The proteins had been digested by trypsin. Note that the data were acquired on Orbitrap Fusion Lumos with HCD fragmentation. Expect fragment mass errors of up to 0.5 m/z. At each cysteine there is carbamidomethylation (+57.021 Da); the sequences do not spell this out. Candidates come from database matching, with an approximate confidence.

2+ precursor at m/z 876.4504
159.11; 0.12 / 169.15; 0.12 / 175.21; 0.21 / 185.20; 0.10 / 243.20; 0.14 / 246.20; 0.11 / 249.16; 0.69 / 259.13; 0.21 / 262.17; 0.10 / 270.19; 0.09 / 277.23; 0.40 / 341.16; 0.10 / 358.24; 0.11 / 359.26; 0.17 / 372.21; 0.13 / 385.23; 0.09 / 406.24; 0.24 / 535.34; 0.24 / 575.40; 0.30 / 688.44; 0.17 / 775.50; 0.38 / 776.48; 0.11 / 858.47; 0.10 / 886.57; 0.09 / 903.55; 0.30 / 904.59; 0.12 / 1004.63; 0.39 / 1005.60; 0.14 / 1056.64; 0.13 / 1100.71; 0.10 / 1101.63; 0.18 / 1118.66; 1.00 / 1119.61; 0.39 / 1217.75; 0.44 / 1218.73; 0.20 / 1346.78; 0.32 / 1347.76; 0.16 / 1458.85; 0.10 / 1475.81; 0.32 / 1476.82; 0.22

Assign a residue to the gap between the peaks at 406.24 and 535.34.
The spacing comes out at 129.10. That corresponds to glutamate (E), residue mass 129.04.

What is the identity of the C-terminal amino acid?
The residue is arginine (R).

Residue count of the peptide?
The peptide is 15 residues long.

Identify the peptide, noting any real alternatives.
YLEEVNTQSISELAR, 99%

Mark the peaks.
* 175.21 = y1+
* 246.20 = y2+
* 359.26 = y3+
* 575.40 = y5+
* 688.44 = y6+
* 775.50 = y7+
* 903.55 = y8+
* 1004.63 = y9+
* 1118.66 = y10+
* 1217.75 = y11+
* 1346.78 = y12+
* 1475.81 = y13+
* 277.23 = b2+
* 406.24 = b3+
* 535.34 = b4+
* 886.57 = y8-NH3+
* 1100.71 = y10-H2O+
* 1101.63 = y10-NH3+
* 1458.85 = y13-NH3+
* 259.13 = b2-H2O+
* 249.16 = a2+
* 776.48 = y7+ isotope
* 904.59 = y8+ isotope
* 1005.60 = y9+ isotope
* 1119.61 = y10+ isotope
* 1218.73 = y11+ isotope
* 1347.76 = y12+ isotope
* 1476.82 = y13+ isotope

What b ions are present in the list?
b2, b3 and b4.

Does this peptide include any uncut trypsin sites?
It has none.

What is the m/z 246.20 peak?
The signal at m/z 246.20 corresponds to y2+, namely the last 2 residues (AR), charge 1+.

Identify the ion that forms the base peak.
For m/z 1118.66, the assignment is y10+: the last 10 residues (NTQSISELAR), charge 1+.